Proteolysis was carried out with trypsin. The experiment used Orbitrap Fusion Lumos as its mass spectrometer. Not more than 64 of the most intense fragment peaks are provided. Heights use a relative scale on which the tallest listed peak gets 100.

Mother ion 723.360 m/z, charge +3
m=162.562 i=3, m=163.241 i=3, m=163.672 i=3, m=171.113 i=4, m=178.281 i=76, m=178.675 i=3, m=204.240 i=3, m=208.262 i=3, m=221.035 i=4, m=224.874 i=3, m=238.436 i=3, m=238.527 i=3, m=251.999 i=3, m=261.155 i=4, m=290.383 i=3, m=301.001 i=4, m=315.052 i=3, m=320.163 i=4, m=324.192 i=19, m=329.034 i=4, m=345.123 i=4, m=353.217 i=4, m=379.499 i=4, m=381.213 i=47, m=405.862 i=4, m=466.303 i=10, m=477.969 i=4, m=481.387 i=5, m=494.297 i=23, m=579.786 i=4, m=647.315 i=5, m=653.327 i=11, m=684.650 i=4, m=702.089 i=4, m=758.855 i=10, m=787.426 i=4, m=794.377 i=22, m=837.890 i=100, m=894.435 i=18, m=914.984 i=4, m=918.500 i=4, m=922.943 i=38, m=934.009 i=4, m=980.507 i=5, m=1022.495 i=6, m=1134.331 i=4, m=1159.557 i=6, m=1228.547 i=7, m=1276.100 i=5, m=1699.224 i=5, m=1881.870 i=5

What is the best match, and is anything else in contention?
(pyro)-QVLGLSADELHEVFAEWNK 0.99

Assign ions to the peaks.
y2 at 261.155, y5 at 647.315, y6 at 794.377, y8 at 1022.495, y9 at 1159.557, y12²⁺ at 758.855, y14²⁺ at 837.890, y15²⁺ at 894.435, y16²⁺ at 922.943, y17³⁺ at 653.327, b3 at 324.192, b4 at 381.213, b5 at 494.297, a4 at 353.217, a5 at 466.303, internal-LG at 171.113